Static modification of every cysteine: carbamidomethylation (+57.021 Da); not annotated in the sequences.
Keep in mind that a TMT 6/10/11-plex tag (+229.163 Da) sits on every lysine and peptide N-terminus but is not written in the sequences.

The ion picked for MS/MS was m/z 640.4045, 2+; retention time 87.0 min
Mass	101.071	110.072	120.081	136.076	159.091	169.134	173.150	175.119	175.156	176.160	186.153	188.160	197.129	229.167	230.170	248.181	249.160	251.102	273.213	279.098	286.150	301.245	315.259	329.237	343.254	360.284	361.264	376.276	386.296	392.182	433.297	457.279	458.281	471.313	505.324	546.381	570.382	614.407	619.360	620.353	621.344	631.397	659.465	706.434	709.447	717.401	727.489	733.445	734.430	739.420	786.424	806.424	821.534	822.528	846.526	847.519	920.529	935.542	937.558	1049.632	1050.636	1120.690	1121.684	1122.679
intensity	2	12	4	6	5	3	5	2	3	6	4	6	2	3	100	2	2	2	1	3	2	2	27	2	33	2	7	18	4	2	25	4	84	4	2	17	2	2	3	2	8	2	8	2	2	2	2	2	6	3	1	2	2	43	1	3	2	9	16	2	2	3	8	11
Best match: IN[Deamidated]YIIGK (prob. 99%)
Modified residues: deamidation on N2 | Formula: C55[13C]8H104N10[15N]2O15 | Theoretical neutral mass: 1278.7953 Da | Precursor error: -0.7 ppm | Explained intensity: 73% | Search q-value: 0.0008 | Neutral mass: 1278.794 Da
Ions assigned: 136.076: imm(Y), 230.170: whole tag, 251.102: N[Deamidated]Y-CO internal, 279.098: N[Deamidated]Y internal, 315.259: a1, 343.254: b1, 376.276: y1, 392.182: N[Deamidated]YI internal, 433.297: y2, 458.281: b2, 546.381: y3, 621.344: b3, 631.397: parent-H2O^2+, 659.465: y4, 706.434: a4, 717.401: b4-NH3, 734.430: b4, 822.528: y5, 847.519: b5, 920.529: y6-NH3, 937.558: y6

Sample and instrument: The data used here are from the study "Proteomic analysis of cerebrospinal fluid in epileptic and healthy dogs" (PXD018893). Taxonomy: Canis lupus familiaris. Conditions of this sample: material: cerebrospinal fluid. Protease used: trypsin. Acquisition instrument: Q Exactive Plus.